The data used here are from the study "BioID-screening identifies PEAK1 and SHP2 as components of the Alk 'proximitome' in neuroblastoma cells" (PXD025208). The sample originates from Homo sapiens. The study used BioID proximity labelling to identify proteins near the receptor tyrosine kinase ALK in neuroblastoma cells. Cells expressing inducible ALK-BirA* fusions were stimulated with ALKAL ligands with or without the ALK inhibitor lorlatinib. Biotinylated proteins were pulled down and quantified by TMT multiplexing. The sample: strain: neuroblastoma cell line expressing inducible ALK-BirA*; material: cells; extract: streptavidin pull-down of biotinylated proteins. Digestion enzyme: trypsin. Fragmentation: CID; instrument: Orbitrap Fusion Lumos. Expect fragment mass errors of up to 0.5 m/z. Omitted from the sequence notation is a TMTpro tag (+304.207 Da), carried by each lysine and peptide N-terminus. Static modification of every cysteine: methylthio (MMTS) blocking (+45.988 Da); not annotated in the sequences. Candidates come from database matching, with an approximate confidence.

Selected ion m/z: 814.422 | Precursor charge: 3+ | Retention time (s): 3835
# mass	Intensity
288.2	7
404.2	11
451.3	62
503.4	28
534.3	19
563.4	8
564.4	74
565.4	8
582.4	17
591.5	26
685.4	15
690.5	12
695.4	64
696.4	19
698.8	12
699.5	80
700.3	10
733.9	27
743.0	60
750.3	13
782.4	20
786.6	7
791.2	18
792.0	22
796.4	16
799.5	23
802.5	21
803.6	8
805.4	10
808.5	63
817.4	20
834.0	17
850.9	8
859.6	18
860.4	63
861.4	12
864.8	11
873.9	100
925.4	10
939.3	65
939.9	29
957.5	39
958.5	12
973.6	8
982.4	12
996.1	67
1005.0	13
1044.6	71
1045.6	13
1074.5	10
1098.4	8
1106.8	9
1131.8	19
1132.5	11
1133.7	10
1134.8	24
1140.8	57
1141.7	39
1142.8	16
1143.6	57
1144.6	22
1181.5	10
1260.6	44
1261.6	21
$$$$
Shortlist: {"QTPNDLTGEHSCIMLK": "very strong, 99%"}
Modified residues: only the fixed ones
Monoisotopic mass: 2440.2410 Da
Cleavages seen: 12 of 15
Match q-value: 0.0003
Protein match: RNA cytidine acetyltransferase (NAT10, Q9H0A0)
Organism: Homo sapiens
Precursor neutral mass: 2440.244 Da
Order not fixed by the main ion series: P3-D5, G8-E9
Labelled peaks:
mz,ion
451.3,y(1)
534.3,b(2)
564.4,y(2)
565.4,y(2) iso1
591.5,y(7) 2+
690.5,b(10)-H2O 2+
695.4,y(3)
696.4,y(3) iso1
699.5,b(10) 2+
733.9,b(11)-H2O 2+
743.0,b(11) 2+
808.5,y(4)
817.4,b(12) 2+
860.4,b(5)
861.4,b(5) iso1
873.9,b(13) 2+
939.3,b(14) 2+
957.5,y(5)
958.5,y(5) iso1
973.6,b(6)
996.1,b(15) 2+
1005.0,y(15) 2+
1044.6,y(6)
1045.6,y(6) iso1
1074.5,b(7)
1181.5,y(7)
1260.6,b(9)
1261.6,b(9) iso1